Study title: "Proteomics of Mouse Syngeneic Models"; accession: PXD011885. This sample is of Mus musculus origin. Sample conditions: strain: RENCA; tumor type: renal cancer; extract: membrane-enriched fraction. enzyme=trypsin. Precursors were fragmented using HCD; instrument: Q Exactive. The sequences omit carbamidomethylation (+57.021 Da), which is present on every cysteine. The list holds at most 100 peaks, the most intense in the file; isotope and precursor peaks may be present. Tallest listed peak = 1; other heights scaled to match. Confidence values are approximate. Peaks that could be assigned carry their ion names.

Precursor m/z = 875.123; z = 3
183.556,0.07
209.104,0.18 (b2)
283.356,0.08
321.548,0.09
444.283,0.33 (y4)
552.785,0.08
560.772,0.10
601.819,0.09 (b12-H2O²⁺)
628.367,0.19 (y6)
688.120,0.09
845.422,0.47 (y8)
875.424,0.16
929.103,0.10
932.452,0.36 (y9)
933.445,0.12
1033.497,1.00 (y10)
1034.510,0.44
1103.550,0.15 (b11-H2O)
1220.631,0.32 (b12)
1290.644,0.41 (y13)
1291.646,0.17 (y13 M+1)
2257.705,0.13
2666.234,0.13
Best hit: AHSPILNTEGTVIGTVTSGCPSPSLK [probable, 90%]
Explained intensity: 70%; Cleavages seen: 8 of 25; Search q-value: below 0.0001; Protein: Aminomethyltransferase, mitochondrial (Amt, Q8CFA2); Protein's organism: Mus musculus; Precursor neutral mass: 2622.347 Da; Order not shown by the fragments: A1-H2, S3-V12, G14-V16, G19-C20, P21-S22, P23-K26